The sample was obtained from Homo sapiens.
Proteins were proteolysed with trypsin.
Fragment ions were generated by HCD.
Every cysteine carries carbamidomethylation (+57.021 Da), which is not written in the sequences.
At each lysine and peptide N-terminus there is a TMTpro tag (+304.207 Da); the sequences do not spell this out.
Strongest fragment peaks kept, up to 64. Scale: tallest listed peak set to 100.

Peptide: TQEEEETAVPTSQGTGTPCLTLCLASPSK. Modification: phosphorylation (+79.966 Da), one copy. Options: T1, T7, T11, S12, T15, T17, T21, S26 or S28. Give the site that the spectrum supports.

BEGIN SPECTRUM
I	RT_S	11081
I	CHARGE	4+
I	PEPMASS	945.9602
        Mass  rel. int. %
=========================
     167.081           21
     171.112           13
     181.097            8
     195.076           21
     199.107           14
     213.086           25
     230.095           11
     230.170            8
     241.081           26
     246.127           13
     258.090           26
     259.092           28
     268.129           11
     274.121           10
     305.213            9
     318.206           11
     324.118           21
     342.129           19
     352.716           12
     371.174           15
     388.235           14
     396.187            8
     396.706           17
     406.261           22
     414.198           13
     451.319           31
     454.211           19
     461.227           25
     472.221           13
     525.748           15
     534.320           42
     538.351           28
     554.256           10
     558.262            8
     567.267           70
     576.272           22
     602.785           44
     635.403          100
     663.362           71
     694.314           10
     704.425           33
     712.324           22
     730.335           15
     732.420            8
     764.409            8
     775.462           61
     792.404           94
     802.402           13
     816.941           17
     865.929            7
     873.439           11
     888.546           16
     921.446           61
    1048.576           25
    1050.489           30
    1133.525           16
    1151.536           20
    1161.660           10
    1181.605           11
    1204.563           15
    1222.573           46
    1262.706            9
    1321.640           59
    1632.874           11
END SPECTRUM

y3 2+ at 318.206, y2 at 538.351 and y3 at 635.403: consistent with S26, not with S28. Fits S26, not T21: y4 at 802.402 and y5 at 873.439. The modification must be on S26, not on T17, to fit y4 at 802.402, y12 2+ at 865.929 and y5 at 873.439. The modification sits at S26, so the peptide is TQEEEETAVPTSQGTGTPCLTLCLAS[Phospho]PSK.

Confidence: very strong, 99%
Explained peaks:
mz,ion
171.11,AV internal
181.10,PT-H2O internal
199.11,PT internal
230.10,PC-CO internal
241.08,EE-H2O internal
246.13,CL-CO internal
258.09,PC internal
259.09,EE internal
274.12,CL internal
305.21,intact tag
318.21,y3 2+
352.72,y4-H3PO4 2+
371.17,PCL internal
388.24,y5-H3PO4 2+
406.26,b1
414.20,PTSQ internal
451.32,y1
472.22,TPCL internal
534.32,b2
538.35,y2
635.40,y3
663.36,b3
704.43,y4-H3PO4
764.41,a4
775.46,y5-H3PO4
792.40,b4
802.40,y4
816.94,y12-H3PO4 2+
865.93,y12 2+
873.44,y5
888.55,y6-H3PO4
921.45,b5
1048.58,y7-H3PO4
1050.49,b6
1133.53,b7-H2O
1151.54,b7
1161.66,y8-H3PO4
1181.61,y20-H3PO4 2+
1204.56,b8-H2O
1222.57,b8
1262.71,y9-H3PO4
1321.64,b9
1632.87,y12-H3PO4